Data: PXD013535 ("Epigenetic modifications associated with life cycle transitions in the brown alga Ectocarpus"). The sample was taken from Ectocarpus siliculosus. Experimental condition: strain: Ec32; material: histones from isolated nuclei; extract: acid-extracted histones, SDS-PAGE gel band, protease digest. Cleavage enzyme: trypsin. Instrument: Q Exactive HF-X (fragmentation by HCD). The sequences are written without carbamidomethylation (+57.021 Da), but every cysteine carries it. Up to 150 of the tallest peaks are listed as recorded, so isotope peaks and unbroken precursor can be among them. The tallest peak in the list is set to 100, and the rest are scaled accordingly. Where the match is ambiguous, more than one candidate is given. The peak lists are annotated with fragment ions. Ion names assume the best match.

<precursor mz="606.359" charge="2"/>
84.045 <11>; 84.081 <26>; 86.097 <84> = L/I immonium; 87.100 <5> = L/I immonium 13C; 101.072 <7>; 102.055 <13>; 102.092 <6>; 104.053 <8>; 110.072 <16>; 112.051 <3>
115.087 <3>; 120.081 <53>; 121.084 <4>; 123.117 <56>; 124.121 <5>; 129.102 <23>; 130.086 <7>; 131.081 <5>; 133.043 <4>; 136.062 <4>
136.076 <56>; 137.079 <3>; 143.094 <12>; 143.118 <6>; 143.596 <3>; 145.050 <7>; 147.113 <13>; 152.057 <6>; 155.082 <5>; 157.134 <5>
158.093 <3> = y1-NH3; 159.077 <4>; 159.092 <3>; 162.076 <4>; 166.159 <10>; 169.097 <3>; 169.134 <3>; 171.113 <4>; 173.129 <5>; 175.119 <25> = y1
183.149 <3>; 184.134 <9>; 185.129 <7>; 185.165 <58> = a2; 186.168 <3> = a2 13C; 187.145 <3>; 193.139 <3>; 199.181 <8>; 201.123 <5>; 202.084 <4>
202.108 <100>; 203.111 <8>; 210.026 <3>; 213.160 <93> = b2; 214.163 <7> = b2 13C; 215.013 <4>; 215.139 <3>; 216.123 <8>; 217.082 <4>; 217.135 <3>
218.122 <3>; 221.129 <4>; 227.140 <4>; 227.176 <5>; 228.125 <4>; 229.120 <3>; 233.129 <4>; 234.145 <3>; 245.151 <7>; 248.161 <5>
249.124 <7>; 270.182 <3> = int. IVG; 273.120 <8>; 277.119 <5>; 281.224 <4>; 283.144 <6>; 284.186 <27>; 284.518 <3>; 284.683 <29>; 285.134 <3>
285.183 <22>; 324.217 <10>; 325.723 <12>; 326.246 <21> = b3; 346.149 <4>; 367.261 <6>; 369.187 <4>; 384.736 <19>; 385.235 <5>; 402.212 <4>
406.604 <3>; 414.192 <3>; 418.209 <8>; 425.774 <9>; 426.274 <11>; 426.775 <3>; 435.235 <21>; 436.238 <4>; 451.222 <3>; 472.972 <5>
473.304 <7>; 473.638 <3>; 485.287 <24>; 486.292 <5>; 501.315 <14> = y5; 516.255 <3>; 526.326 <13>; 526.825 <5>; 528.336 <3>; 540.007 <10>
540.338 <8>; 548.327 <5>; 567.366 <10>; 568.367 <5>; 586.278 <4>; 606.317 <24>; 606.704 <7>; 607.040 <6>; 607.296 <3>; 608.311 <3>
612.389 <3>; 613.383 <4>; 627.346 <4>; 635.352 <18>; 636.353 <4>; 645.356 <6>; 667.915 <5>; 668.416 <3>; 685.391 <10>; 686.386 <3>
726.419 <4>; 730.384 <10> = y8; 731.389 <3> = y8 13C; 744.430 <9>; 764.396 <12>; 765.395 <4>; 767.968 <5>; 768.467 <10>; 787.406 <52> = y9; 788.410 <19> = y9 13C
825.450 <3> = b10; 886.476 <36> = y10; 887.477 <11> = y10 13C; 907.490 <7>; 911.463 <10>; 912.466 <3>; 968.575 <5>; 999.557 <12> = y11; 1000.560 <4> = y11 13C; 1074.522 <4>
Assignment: VLIVGGGDGGVLR
Chance of being right: 0.99
PTMs: none
Monoisotopic mass: 1210.7034 Da
Matched intensity: 29%
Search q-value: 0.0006
Protein match: Spermidine/spermine synthase (Esi_0149_0059, D7FKW3)